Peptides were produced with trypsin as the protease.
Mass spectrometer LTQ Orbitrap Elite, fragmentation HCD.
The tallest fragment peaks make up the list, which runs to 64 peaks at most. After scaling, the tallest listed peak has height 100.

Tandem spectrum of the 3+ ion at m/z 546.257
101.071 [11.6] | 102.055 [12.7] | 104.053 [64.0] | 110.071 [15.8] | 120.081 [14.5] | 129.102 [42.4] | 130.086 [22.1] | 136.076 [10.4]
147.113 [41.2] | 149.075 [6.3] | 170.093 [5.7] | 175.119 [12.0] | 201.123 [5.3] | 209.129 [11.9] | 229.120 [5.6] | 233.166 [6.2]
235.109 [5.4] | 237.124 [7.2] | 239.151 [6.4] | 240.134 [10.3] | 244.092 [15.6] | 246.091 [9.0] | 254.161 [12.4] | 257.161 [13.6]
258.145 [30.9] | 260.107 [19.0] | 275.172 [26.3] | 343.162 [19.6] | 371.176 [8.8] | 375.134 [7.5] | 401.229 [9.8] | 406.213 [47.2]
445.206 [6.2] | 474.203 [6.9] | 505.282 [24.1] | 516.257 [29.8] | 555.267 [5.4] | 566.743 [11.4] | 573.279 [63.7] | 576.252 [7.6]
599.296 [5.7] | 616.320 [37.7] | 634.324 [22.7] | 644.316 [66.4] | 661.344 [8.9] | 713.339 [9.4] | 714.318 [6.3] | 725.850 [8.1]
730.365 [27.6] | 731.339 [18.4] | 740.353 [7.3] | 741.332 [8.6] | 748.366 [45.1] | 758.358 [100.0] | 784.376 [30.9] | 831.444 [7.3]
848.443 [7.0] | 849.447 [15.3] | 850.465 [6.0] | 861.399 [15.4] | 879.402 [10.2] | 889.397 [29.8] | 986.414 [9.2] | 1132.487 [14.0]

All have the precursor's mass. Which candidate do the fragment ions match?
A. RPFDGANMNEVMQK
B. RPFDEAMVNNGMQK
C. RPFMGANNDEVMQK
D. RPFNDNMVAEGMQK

The peptide is RPFDGANMNEVMQK (A). For the b and y ions, the match counts are 17 for A, 6 for B, 9 for C and 5 for D.

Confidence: 0.99
Fragment matches: 101.07 (imm(Q)); 102.06 (imm(E)); 104.05 (imm(M)); 120.08 (imm(F)); 129.10 (y(1)-H2O); 130.09 (y(1)-NH3); 147.11 (y(1)); 201.12 (int. EV-CO); 229.12 (int. EV); 244.09 (int. NE); 246.09 (int. NM); 254.16 (b(2)); 257.16 (y(2)-H2O); 258.15 (y(2)-NH3); 260.11 (int. MQ); 275.17 (y(2)); 343.16 (int. NEV); 375.13 (int. MNE); 401.23 (b(3)); 406.21 (y(3)); 445.21 (b(8)^2); 474.20 (int. MNEV); 505.28 (y(4)); 516.26 (b(4)); 555.27 (b(5)-H2O); 566.74 (b(10)^2); 573.28 (b(5)); 616.32 (a(6)); 634.32 (y(5)); 644.32 (b(6)); 730.37 (a(7)); 731.34 (y(6)-NH3); 740.35 (b(7)-H2O); 741.33 (b(7)-NH3); 748.37 (y(6)); 758.36 (b(7)); 861.40 (y(7)-H2O); 879.40 (y(7)); 889.40 (b(8)); 986.41 (b(9)-NH3); 1132.49 (b(10))